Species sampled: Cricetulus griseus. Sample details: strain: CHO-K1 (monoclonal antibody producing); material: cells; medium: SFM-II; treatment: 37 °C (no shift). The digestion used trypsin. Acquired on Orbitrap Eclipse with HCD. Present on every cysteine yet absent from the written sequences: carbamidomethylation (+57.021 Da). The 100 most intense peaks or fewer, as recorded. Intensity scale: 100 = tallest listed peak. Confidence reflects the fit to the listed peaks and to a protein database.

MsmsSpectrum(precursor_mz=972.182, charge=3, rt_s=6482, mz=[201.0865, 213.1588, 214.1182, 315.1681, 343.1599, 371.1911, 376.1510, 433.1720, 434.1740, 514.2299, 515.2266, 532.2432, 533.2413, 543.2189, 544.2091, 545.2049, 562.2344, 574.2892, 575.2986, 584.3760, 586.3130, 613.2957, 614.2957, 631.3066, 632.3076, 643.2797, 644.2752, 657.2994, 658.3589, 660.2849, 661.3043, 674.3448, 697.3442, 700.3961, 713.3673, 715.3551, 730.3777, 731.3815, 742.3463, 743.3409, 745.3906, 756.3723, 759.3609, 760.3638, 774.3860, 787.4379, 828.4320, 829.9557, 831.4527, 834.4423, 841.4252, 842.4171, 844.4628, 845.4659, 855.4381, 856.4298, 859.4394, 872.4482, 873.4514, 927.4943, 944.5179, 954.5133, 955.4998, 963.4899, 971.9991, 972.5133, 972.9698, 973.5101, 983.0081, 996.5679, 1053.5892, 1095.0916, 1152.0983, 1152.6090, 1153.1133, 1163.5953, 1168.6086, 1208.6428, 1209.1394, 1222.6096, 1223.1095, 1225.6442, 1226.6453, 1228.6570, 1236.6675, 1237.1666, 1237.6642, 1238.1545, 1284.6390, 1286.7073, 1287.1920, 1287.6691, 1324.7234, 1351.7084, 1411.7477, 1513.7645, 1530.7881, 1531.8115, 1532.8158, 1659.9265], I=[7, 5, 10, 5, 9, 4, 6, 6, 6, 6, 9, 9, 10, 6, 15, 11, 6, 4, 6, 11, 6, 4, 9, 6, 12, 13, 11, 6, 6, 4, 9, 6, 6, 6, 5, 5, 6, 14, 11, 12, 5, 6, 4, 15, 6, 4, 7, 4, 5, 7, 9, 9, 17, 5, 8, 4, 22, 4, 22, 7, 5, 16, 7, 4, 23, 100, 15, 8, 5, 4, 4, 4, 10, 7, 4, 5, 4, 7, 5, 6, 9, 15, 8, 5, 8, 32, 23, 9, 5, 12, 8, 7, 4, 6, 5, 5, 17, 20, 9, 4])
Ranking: {"AAAEVGIN[+0.9840]SETIVKPASISEEELLSSIR": "low"}
Measured neutral mass: 2913.524 Da
Fragment ions:
214.1182  b3
315.1681  a4
343.1599  b4
829.9557  y15++
927.4943  y17-NH3++
1152.0983  y21++
1152.6090  y21++ isotope
1153.1133  y21++ 2nd isotope
1208.6428  y22++
1209.1394  y22++ isotope
1228.6570  y23-NH3++
1237.1666  y23++
1237.6642  y23++ isotope
1286.7073  y24++
1513.7645  y14-NH3
1530.7881  y14